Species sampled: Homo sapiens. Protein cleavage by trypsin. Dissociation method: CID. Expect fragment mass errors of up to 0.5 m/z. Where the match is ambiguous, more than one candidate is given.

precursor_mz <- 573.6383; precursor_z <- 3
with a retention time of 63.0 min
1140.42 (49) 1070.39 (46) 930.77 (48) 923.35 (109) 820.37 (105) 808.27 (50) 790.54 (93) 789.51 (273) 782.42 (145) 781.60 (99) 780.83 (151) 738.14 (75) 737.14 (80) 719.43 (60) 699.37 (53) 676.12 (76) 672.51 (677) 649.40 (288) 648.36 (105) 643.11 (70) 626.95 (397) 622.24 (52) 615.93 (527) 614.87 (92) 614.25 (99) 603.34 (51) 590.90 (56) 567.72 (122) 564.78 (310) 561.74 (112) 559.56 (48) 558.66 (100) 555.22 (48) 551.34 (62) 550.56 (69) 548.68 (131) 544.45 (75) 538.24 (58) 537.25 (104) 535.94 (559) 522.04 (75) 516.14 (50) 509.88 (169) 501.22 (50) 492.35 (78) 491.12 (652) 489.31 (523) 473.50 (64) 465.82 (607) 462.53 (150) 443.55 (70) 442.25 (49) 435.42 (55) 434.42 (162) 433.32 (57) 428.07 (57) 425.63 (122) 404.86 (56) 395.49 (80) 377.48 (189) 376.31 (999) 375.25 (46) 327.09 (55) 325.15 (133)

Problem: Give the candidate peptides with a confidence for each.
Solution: (tmt)-SLAFC(cam)DFC(cam)LK(tmt)
Estimated confidence: confident, 99%

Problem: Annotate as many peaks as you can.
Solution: 325.15 y3(2+) or b4(2+) | 376.31 y1 | 377.48 y1 iso1 | 404.86 b5(2+) | 462.53 b6(2+) | 489.31 y2 | 501.22 b3 | 535.94 b7(2+) | 567.72 precursor-H2O(3+) | 615.93 b8(2+) | 648.36 b4 | 649.40 y3 | 672.51 b9(2+) | 808.27 b5 | 923.35 b6 | 1070.39 b7